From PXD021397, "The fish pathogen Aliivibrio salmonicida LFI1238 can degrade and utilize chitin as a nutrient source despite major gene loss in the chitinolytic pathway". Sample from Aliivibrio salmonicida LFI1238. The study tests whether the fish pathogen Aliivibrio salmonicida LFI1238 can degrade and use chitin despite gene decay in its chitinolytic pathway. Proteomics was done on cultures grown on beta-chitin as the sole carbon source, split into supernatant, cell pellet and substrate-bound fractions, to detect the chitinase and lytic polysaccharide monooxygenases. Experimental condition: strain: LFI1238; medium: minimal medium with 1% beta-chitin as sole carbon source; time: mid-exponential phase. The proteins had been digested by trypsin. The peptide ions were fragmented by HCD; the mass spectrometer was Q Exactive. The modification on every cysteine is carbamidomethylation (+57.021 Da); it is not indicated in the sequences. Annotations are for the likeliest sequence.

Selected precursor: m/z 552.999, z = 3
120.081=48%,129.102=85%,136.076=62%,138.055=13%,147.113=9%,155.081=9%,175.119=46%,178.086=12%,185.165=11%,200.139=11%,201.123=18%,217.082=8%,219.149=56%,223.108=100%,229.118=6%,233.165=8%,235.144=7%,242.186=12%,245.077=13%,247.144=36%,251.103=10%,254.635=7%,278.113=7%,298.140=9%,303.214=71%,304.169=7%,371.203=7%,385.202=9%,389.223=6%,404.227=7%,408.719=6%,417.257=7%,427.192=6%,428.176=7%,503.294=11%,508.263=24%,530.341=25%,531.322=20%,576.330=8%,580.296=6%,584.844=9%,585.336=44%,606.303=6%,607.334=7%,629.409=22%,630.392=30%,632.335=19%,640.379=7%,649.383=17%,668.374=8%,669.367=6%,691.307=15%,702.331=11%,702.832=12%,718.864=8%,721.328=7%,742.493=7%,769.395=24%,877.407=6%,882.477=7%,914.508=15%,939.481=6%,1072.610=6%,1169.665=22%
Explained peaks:
mz,ion
175.12,y1 +R
303.21,y2 +K
417.26,y3 +N
530.34,y4 +I
629.41,y5 +V
742.49,y6 +I
1072.61,y10
1169.67,y11 +P
585.34,y11++
649.38,y12++ +K
247.14,b2 +VF
576.33,y11-H2O++
640.38,y12-H2O++
219.15,a2
428.18,int. PGTGN(+0.98)
120.08,imm. F
Candidates, best first:
  VFIKPGTGN(+0.98)IVINKR: moderate
  VFIKPGTGNIVIN(+0.98)KR: very weak
The peaks do not settle the modification site.
From protein: Small ribosomal subunit protein uS9 (rpsI, B6ELJ4) | Residues: 19-33 | Organism: Aliivibrio salmonicida | Observed mass: 1655.975 Da